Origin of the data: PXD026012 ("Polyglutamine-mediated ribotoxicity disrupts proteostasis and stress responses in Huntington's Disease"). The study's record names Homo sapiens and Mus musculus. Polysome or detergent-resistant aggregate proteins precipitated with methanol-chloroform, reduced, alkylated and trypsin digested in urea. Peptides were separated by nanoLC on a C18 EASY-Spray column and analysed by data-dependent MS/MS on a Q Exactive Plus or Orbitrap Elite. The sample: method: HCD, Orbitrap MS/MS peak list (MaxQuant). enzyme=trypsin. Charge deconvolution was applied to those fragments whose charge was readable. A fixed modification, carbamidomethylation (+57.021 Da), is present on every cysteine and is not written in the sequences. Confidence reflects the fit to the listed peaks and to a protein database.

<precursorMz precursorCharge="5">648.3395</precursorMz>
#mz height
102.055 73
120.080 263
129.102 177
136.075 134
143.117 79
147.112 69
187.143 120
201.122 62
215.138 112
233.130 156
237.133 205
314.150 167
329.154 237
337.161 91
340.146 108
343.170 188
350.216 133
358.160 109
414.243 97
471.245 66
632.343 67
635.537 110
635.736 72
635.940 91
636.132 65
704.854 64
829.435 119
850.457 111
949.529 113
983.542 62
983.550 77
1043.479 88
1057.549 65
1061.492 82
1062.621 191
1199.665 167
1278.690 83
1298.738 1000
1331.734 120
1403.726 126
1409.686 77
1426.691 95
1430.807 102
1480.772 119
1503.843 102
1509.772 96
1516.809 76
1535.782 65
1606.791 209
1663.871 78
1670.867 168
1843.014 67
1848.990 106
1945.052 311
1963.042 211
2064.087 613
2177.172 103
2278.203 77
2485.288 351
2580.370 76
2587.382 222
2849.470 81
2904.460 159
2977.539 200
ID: M[Oxidation]IQDGKGDVTITNDGATILKQMQVLHPAAR, 0.90
Molecular formula: C137H233N41O45S2; Theoretical neutral mass: 3236.6646 Da; Backbone bonds with an ion: 10 of 29; Precursor neutral mass: 3236.661 Da; Residues whose order the peaks leave open: M1-I2, D4-K6, G7-V9, D14-L19, K20-H26, P27-R30
Interpreted peaks: 233.130 is a2, 350.216 is internal VLH, 414.243 is y4, 635.537 is precursor-CH4SO 5+, 635.736 is precursor-CH4SO 5+ 13C, 635.940 is precursor-CH4SO 5+ 13C2, 850.457 is y24 3+, 1043.479 is b10-H2O, 1061.492 is b10, 1278.690 is y11, 1403.726 is b26-H2O 2+, 1480.772 is y28-NH3 2+, 1848.990 is y17, 1945.052 is y18-H2O, 1963.042 is y18, 2064.087 is y19, 2177.172 is y20, 2278.203 is y21, 2849.470 is y27, 2904.460 is b27-NH3, 2977.539 is y28